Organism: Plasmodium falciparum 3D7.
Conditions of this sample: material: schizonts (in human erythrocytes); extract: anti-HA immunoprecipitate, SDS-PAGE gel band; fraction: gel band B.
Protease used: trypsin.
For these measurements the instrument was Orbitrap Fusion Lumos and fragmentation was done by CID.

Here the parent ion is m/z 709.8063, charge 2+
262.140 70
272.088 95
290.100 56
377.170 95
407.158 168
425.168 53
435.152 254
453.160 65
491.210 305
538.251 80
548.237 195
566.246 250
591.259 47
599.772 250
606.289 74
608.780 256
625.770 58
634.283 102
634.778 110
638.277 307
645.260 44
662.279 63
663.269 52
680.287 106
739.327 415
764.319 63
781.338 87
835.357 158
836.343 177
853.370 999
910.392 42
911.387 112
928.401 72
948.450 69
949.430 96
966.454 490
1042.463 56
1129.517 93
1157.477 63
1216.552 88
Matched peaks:
* 262.14 = y2 +KD
* 377.17 = y3 +D
* 491.21 = y4 +N
* 638.28 = y5 +F
* 739.33 = y6 +T
* 853.37 = y7 +N
* 966.45 = y8 +L
* 1129.52 = y9 +Y
* 1216.55 = y10 +S
* 608.78 = y10²⁺
* 290.10 = b3 +SDS
* 453.16 = b4 +Y
* 566.25 = b5 +L
* 680.29 = b6 +N
* 781.34 = b7 +T
* 928.40 = b8 +F
* 1157.48 = b10 +ND
* 835.36 = y7-H2O
* 836.34 = y7-NH3
* 948.45 = y8-H2O
* 949.43 = y8-NH3
* 599.77 = y10-H2O²⁺
* 272.09 = b3-H2O
* 435.15 = b4-H2O
* 548.24 = b5-H2O
* 662.28 = b6-H2O
* 663.27 = b6-NH3
* 764.32 = b7-NH3
* 910.39 = b8-H2O
* 911.39 = b8-NH3
* 634.28 = b11-H2O²⁺
* 634.78 = b11-NH3²⁺
* 425.17 = a4
* 538.25 = a5
Candidates:
  SDSYLNTFNDKD (prob. 99%)
Modified residues: none
Monoisotopic mass: 1417.5998 Da
Error: -1.2 ppm
Share of listed intensity explained: 93%
Backbone bonds with an ion: 9 of 11
Taxon: Plasmodium falciparum
Measured neutral mass: 1417.598 Da
Residues the ladder does not order: S1-D2, K11-D12